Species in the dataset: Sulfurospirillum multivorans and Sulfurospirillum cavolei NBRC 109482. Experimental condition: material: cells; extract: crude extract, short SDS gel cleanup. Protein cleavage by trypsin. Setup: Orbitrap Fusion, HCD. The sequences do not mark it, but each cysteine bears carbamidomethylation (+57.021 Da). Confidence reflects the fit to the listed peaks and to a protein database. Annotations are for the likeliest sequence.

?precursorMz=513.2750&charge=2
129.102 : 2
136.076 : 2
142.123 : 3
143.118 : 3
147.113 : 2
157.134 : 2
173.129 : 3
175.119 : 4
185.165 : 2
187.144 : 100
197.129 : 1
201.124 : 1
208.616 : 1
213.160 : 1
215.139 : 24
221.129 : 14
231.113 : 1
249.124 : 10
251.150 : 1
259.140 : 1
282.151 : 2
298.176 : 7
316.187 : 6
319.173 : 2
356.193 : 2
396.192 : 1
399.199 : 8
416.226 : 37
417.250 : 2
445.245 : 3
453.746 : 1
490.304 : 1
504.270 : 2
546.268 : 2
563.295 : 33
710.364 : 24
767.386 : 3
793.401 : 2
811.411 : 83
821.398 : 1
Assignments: 175.12 (y1); 187.14 (a2); 197.13 (b2-18); 208.62 (y4(2+)); 215.14 (b2); 221.13 (internal TF-28); 231.11 (internal TF-18); 249.12 (internal TF); 282.15 (y5(2+)); 298.18 (b3-18); 316.19 (b3); 319.17 (y3); 396.19 (internal TFF); 399.20 (y4-17); 416.23 (y4); 445.25 (b4-18); 453.75 (y8-18(2+)); 504.27 (parent-18(2+)); 546.27 (y5-17); 563.30 (y5); 710.36 (y6); 793.40 (y7-18); 811.41 (y7)
Match: TITFFPSGR, high, 99%
Formula: C48H72N12O13
Backbone bonds with an ion: 6 of 8
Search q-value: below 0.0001
Protein match: Membrane protein insertase YidC (yidC, A0AA86AM83)
Protein positions: 175-183
Organism: Sulfurospirillum multivorans
Stretches of unproven order: T1-I2, S7-G8